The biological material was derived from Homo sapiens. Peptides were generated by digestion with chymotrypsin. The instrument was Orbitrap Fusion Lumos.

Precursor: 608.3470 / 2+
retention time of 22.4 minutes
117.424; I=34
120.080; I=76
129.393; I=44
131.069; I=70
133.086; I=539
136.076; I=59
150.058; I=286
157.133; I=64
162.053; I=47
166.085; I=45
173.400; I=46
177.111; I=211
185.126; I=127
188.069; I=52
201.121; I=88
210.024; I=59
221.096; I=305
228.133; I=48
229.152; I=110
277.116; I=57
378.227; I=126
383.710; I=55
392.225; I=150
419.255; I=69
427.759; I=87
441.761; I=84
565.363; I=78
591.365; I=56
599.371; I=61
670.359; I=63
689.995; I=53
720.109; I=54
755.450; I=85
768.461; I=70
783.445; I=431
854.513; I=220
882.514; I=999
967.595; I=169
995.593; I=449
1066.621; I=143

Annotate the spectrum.
y1 (150.058) | internal-IA-CO (157.133) | internal-IA (185.126) | y2 (221.096) | internal-NL (228.133) | b7-NH3++ (383.710) | b7++ (392.225) | b8++ (441.761) | b6 (670.359) | a7 (755.450) | b7 (783.445) | a8 (854.513) | b8 (882.514) | b9 (995.593) | b10 (1066.621)

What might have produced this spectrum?
ANRLTNLVIAM [0.99]

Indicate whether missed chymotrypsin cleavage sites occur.
Cleavage was missed after L4 and L7, for a total of 2.